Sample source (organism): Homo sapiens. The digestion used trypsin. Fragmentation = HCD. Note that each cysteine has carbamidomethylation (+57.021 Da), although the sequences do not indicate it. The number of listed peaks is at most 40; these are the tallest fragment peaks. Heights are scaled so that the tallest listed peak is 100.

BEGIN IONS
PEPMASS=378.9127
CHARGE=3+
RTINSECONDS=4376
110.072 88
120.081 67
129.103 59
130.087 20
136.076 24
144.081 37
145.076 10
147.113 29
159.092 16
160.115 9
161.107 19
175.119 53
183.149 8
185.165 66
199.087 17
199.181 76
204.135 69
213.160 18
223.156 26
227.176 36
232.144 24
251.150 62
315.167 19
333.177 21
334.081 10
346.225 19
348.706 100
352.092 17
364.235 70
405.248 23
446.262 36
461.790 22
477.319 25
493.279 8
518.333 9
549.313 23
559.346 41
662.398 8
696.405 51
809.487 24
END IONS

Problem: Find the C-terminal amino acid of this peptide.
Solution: Lysine, i.e. K.

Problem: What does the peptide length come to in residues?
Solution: Length: 10 residues.

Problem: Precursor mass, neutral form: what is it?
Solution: 1133.716 Da, obtained as 3 × (m/z − 1.00728).

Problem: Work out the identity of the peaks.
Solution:
ion	m/z
y1 +K	147.113
y2 +G	204.135
y3 +E	333.177
y4 +I	446.262
y5 +I	559.346
y6 +H	696.405
y6^2	348.706
y7 +L	809.487
y7^2	405.248
y8^2 +L	461.790
y9^2 +L	518.333
b2 +VL	213.160
y1-H2O	129.103
y1-NH3	130.087
y3-H2O	315.167
a2	185.165
internal LL-CO	199.181
internal LH-CO	223.156
internal LL	227.176
internal LH	251.150
internal LLH	364.235
internal LLLH	477.319
internal HIIE	493.279
H immonium	110.072

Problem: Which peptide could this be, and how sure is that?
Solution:
  VLLLHIIEGK: confident, 99%

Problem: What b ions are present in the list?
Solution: b2.

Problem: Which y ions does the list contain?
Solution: y1, y2, y3, y4, y5, y6, y7, y8 and y9.

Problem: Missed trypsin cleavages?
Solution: No, none.

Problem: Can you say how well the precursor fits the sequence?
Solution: Since the calculated m/z is 378.9130, the error works out to -0.8 ppm.